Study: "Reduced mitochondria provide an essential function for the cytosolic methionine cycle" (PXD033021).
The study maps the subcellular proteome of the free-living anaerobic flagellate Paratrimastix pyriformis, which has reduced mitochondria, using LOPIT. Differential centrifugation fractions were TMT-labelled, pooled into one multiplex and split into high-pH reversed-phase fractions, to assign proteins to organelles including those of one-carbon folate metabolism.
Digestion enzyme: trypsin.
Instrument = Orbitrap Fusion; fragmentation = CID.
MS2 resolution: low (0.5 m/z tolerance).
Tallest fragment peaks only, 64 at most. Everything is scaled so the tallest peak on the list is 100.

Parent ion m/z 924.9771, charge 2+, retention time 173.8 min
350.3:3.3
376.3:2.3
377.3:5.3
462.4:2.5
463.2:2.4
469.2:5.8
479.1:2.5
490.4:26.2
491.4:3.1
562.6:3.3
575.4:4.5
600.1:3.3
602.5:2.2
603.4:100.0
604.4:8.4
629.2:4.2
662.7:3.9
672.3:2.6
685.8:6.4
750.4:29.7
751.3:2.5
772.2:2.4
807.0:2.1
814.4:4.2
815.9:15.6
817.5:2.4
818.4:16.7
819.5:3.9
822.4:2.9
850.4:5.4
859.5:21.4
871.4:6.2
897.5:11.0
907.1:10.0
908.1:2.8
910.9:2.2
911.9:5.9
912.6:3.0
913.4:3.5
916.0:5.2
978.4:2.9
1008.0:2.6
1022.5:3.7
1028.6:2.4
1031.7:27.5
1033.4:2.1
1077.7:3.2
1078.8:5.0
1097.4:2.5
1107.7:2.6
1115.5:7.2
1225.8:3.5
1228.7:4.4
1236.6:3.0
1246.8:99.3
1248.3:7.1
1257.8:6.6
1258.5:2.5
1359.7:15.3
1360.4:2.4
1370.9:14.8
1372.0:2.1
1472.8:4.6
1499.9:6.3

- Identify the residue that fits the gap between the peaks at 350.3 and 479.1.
  The step is 128.8; glutamate (E) has residue mass 129.0 and matches it.

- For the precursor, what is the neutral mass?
  1847.940 Da [(m/z − 1.00728) × 2].

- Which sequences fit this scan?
  [TMT6plex]-FLLPGGGC[Carbamidomethyl]PEIEMSL - very high, 99%

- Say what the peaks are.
  y3	350.3
b1	377.3
a2	462.4
y4	479.1
b2	490.4
b2 isotope	491.4
b3	603.4
b3 isotope	604.4
b6	814.4
y7	818.4
y7 isotope	819.5
y8	978.4
b8	1031.7
y12-H2O	1228.7
y12	1246.8
b10	1257.8
y13	1359.7
b11	1370.9
b11 isotope	1372.0
y14	1472.8
b12	1499.9